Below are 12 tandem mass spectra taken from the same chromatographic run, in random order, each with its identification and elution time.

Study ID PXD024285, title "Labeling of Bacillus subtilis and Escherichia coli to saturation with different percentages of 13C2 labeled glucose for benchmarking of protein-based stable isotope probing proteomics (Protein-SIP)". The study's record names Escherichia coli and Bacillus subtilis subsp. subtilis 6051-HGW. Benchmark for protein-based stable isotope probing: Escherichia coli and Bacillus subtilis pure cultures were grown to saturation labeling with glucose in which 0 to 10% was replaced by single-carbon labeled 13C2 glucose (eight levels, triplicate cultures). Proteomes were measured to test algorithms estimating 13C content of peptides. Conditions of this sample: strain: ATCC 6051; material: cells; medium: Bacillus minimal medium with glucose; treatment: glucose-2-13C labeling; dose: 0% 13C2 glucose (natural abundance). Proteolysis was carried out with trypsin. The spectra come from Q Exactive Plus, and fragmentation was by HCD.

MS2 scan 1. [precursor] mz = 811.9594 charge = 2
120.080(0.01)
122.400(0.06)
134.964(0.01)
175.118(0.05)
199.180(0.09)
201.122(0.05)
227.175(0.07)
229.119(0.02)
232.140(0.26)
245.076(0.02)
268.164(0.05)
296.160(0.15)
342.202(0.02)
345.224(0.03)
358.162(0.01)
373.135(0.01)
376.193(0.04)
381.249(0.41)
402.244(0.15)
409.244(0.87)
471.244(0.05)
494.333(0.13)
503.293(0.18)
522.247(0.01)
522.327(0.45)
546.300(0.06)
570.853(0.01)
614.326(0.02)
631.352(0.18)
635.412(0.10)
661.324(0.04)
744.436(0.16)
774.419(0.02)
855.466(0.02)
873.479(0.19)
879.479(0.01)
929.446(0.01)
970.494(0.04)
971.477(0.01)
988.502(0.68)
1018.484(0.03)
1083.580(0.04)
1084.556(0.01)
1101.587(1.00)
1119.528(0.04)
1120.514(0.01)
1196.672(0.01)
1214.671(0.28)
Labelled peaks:
175.118 y1
232.140 y2
345.224 y3
402.244 y4
503.293 y5
631.352 y6
744.436 y7
873.479 y8
988.502 y9
1101.587 y10
1214.671 y11
296.160 b3
409.244 b4
522.327 b5
635.412 b6
879.479 b8
614.326 y6-NH3
855.466 y8-H2O
970.494 y9-H2O
971.477 y9-NH3
1083.580 y10-H2O
1084.556 y10-NH3
1196.672 y11-H2O
268.164 a3
381.249 a4
494.333 a5
199.180 int(LL-CO)
201.122 int(ID-CO)
227.175 int(LL)
229.119 int(ID)
245.076 int(DE)
342.202 int(IID)
358.162 int(IDE)
471.244 int(IIDE)
Top candidate: (-17.03)-QALLIIDEIQTGIGR (secure)
Recorded at 123.9 min

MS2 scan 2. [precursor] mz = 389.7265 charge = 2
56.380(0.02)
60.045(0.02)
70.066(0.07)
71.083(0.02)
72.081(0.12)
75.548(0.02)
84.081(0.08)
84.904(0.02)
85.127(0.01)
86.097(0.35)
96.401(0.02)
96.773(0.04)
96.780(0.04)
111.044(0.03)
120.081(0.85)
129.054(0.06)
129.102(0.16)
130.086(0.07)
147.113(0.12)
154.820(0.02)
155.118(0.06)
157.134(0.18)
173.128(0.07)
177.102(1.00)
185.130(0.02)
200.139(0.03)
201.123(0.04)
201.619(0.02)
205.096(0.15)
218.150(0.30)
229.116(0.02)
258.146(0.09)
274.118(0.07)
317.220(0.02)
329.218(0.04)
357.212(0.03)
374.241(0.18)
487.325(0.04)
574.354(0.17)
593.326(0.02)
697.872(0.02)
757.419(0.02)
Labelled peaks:
147.113 y1
218.150 y2
317.220 y3
374.241 y4
487.325 y5
574.354 y6
205.096 b2
129.102 y1-H2O
130.086 y1-NH3
200.139 y2-H2O
201.123 y2-NH3
357.212 y4-NH3
274.118 b3-H2O
177.102 a2
258.146 int(SLG)
60.045 immonium S
72.081 immonium V
84.081 immonium K-NH3
86.097 immonium L/I
120.081 immonium F
Top candidate: GFSLGVAK (secure)
Recorded at 59.3 min

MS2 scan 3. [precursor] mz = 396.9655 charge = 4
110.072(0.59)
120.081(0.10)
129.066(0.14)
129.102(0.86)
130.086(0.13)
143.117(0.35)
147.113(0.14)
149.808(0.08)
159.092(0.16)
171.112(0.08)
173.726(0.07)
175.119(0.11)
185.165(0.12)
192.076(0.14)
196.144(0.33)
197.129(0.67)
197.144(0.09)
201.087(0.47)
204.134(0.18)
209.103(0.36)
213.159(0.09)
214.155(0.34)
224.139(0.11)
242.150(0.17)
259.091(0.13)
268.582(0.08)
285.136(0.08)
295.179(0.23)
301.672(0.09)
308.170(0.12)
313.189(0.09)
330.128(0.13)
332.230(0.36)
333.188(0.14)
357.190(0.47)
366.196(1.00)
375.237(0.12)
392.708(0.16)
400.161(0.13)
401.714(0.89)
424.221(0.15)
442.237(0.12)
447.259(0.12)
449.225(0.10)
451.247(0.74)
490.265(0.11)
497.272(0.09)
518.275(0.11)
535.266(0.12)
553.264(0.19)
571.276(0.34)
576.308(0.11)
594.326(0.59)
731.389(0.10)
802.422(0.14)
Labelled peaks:
147.113 y1
204.134 y2
332.230 y3
447.259 y4
594.326 y5
731.389 y6
366.196 y6++
802.422 y7
401.714 y7++
451.247 y8++
242.150 b2
313.189 b3
442.237 b4
571.276 b5
129.102 y1-H2O
130.086 y1-NH3
576.308 y5-H2O
357.190 y6-H2O++
224.139 b2-H2O
295.179 b3-H2O
424.221 b4-H2O
553.264 b5-H2O
214.155 a2
392.708 p-NH3++++
143.117 int(VA-CO)
171.112 int(VA)
185.165 int(IV-CO)
201.087 int(AE)
209.103 int(AH)
213.159 int(IV)
259.091 int(EE)
285.136 int(HF)
308.170 int(VAH)
330.128 int(AEE)
400.161 int(HFD)
110.072 immonium H
120.081 immonium F
Top candidate: QIAEEIVAHFDKGK (secure)
Recorded at 67.8 min

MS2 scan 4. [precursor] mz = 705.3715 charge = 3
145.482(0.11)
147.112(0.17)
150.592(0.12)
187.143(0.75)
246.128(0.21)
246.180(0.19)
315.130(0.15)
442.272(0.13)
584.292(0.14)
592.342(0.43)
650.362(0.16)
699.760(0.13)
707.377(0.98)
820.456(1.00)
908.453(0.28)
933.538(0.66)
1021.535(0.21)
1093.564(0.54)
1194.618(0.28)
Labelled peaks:
147.112 y1
246.180 y2
592.342 y5
707.377 y6
820.456 y7
933.538 y8
1093.564 y9
650.362 b5
908.453 b7
1021.535 b8
315.130 int(DQA)
Top candidate: LNKFFEEIC(+57.02)LLDQAFVK (secure)
Recorded at 112.7 min

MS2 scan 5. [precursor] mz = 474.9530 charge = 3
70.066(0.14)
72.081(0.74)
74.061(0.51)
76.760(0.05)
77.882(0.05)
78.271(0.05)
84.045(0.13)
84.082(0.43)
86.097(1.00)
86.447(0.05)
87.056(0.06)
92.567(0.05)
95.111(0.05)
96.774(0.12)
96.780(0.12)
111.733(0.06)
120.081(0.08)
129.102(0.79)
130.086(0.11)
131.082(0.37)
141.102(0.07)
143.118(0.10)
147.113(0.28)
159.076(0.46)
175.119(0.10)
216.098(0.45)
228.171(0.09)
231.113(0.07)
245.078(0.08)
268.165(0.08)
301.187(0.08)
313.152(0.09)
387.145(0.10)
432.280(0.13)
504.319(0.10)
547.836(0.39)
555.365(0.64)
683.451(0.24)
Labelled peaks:
175.119 y1
555.365 y5
683.451 y6
504.319 y10++
547.836 y11++
159.076 b2
216.098 b3
74.061 a1
131.082 a2
228.171 int(VK)
268.165 int(PAV)
313.152 int(SGPA)
70.066 immonium P
72.081 immonium V
84.082 immonium K-NH3
86.097 immonium L/I
Top candidate: TGGLSGPAVKPVAIR (secure)
Recorded at 55.3 min

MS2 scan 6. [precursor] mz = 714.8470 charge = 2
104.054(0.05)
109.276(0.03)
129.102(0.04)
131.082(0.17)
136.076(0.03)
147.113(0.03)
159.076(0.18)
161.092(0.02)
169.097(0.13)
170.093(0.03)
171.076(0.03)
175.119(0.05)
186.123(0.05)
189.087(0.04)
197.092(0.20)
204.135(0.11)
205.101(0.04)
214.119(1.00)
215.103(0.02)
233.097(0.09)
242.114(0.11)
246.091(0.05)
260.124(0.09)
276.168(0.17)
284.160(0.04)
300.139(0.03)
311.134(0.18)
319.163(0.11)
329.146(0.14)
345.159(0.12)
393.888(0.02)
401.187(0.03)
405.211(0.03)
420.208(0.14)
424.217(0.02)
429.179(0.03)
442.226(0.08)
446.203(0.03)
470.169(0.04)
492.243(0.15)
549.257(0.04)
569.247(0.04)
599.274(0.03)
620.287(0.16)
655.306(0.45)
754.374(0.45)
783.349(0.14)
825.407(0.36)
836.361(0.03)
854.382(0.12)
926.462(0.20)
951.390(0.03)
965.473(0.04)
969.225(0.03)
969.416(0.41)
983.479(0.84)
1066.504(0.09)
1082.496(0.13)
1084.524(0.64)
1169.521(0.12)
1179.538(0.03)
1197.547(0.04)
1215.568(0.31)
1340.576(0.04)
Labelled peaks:
175.119 y1
276.168 y2
405.211 y3
492.243 y4
655.306 y5
754.374 y6
825.407 y7
926.462 y8
983.479 y9
1084.524 y10
1215.568 y11
214.119 b2
345.159 b3
446.203 b4
965.473 y9-H2O
1066.504 y10-H2O
1197.547 y11-H2O
197.092 b2-NH3
429.179 b4-NH3
186.123 a2
131.082 int(TG-CO)
159.076 int(TG)
205.101 int(MT-CO)
233.097 int(MT)
242.114 int(TGT-H2O)
246.091 int(NM)
260.124 int(TGT)
104.054 immonium M
136.076 immonium Y
Top candidate: VNMTGTAVYSETR (probable)
Recorded at 55.5 min

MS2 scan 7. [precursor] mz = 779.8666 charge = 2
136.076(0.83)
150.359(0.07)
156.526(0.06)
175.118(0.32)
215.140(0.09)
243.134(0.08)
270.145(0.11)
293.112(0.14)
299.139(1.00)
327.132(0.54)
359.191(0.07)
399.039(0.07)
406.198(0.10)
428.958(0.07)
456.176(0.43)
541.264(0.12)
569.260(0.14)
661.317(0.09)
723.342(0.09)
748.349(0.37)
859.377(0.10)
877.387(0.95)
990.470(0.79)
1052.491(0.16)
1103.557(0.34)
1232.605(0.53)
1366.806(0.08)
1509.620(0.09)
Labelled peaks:
175.118 y1
661.317 y5
748.349 y6
877.387 y7
990.470 y8
1103.557 y9
1232.605 y10
327.132 b2
456.176 b3
569.260 b4
859.377 y7-H2O
299.139 a2
541.264 a4
215.140 int(EL-CO)
243.134 int(EL)
293.112 int(YE)
406.198 int(YEL)
136.076 immonium Y
Top candidate: YYELIESEELDR (secure)
Recorded at 79.4 min

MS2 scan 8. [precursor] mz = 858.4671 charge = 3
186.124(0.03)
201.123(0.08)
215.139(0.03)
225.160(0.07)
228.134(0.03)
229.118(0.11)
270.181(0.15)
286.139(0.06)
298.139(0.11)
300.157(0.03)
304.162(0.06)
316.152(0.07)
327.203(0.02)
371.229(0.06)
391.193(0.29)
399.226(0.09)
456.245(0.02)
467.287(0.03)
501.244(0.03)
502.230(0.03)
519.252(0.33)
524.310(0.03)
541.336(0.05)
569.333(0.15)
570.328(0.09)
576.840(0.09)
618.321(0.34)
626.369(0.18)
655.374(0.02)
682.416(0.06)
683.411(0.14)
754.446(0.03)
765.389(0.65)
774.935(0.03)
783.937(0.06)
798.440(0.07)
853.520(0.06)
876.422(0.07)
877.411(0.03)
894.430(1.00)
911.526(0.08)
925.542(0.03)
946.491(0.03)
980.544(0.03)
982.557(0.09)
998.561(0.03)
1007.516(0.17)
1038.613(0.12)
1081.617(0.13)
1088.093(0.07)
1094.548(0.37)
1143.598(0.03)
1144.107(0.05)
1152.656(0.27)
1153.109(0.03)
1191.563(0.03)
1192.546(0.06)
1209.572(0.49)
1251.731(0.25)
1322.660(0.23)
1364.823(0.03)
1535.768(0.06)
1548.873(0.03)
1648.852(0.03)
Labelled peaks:
304.162 y2
391.193 y3
519.252 y4
618.321 y5
765.389 y6
894.430 y7
1007.516 y8
1094.548 y9
1209.572 y10
1322.660 y11
1535.768 y13
1648.852 y14
946.491 y16++
1088.093 y19++
270.181 b3
399.226 b4
456.245 b5
569.333 b6
682.416 b7
925.542 b9
1038.613 b10
1152.656 b11
576.840 b11++
1251.731 b12
626.369 b12++
1364.823 b13
783.937 b15++
501.244 y4-H2O
502.230 y4-NH3
876.422 y7-H2O
877.411 y7-NH3
1191.563 y10-H2O
1192.546 y10-NH3
1143.598 y20-H2O++
1548.873 b15-H2O
774.935 b15-H2O++
371.229 a4
541.336 a6
201.123 int(SI)
228.134 int(LN)
229.118 int(VE)
286.139 int(VEG)
298.139 int(LDS-H2O)
300.157 int(EGL)
316.152 int(LDS)
327.203 int(LNV)
1144.107 y20-H2O++ isotope
Top candidate: GIVEGLLDKLNVLDSIEFVQSER (secure)
Recorded at 118.4 min

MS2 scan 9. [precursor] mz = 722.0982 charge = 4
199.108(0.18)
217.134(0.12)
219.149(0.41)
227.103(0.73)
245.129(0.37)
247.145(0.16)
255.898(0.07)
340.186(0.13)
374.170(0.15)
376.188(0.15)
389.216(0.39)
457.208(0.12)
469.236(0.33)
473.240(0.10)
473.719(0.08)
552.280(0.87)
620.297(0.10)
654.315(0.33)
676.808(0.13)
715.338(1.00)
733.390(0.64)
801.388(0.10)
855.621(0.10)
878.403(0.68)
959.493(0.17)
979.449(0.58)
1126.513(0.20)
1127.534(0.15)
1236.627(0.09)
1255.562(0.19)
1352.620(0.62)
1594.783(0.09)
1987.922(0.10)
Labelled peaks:
389.216 y3
552.280 y4
715.338 y5
878.403 y6
979.449 y7
1126.513 y8
1255.562 y9
1352.620 y10
676.808 y10++
247.145 b2
376.188 b3
473.240 b4
620.297 b5
733.390 b6
959.493 b8
219.149 a2
199.108 int(EP-CO)
217.134 int(PF-CO)
227.103 int(EP)
245.129 int(PF)
340.186 int(LPE)
374.170 int(EPF)
Top candidate: FVEPFLPELEANFPEFTYYYVDR (secure)
Recorded at 121.2 min

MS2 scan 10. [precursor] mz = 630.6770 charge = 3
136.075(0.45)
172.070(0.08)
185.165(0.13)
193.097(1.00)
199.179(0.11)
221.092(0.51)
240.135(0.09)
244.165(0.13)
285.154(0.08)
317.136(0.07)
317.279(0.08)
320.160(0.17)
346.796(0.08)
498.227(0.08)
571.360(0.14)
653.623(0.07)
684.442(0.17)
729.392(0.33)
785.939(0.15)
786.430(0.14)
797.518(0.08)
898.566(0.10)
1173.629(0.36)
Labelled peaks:
244.165 y2
571.360 y5
684.442 y6
797.518 y7
898.566 y8
1173.629 y10
729.392 y13++
785.939 y14++
221.092 b2
320.160 b3
193.097 a2
172.070 int(GN)
285.154 int(LGN)
136.075 immonium Y
Top candidate: GYVLGNIDC(+57.02)TIIAQKPK (secure)
Recorded at 76.8 min

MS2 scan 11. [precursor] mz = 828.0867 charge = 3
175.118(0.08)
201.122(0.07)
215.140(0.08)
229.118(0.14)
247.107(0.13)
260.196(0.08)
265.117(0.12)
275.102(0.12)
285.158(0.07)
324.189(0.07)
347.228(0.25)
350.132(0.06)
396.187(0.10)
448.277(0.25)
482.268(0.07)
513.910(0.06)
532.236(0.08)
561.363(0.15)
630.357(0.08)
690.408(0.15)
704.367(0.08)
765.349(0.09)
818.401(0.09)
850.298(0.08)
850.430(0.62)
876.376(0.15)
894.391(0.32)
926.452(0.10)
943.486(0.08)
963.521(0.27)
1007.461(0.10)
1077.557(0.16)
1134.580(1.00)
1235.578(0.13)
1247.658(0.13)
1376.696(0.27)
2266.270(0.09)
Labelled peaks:
260.196 y2
347.228 y3
448.277 y4
561.363 y5
690.408 y6
850.430 y7
963.521 y8
482.268 y8++
1077.557 y9
1134.580 y10
1247.658 y11
1376.696 y12
350.132 b3
765.349 b7
894.391 b8
1007.461 b9
1235.578 b11
275.102 b2-H2O
532.236 b5-H2O
876.376 b8-H2O
265.117 a2
201.122 int(LS)
215.140 int(LT)
229.118 int(VE)
Top candidate: EYGLSTNEIVELGNLC(+57.02)ELTSLK (secure)
Recorded at 115.3 min

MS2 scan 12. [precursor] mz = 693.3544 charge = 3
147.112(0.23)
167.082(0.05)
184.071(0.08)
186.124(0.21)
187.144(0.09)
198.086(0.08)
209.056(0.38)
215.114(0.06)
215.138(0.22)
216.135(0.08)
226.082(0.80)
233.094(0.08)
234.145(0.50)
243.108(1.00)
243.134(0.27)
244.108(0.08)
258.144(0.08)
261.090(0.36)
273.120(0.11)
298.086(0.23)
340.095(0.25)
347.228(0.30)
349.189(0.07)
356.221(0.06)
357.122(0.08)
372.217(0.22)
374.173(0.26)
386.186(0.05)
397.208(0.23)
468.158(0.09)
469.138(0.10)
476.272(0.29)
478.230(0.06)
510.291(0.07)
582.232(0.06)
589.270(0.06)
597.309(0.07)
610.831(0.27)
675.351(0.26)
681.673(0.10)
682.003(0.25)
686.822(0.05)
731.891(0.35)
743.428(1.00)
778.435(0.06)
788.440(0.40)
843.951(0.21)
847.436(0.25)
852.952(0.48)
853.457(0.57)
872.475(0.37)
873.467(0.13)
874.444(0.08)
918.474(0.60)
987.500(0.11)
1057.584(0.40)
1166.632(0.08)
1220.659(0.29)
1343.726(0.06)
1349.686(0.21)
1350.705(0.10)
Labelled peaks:
147.112 y1
234.145 y2
347.228 y3
476.272 y4
743.428 y7
372.217 y7++
872.475 y8
1057.584 y10
1220.659 y11
610.831 y11++
1349.686 y12
675.351 y12++
731.891 y13++
788.440 y14++
852.952 y15++
918.474 y16++
243.108 b2
216.135 y2-H2O
843.951 y15-H2O++
226.082 b2-NH3
357.122 b3-NH3
215.114 a2
186.124 int(GK)
215.138 int(EL-CO)
233.094 int(ME-CO)
243.134 int(EL)
258.144 int(KE)
261.090 int(ME)
349.189 int(YGK)
374.173 int(MEL)
397.208 int(EPAV)
478.230 int(EYGK)
510.291 int(PAVEI)
853.457 y15++ isotope
Top candidate: NQMELLEYGKEPAVEISK (secure)
Recorded at 76.1 min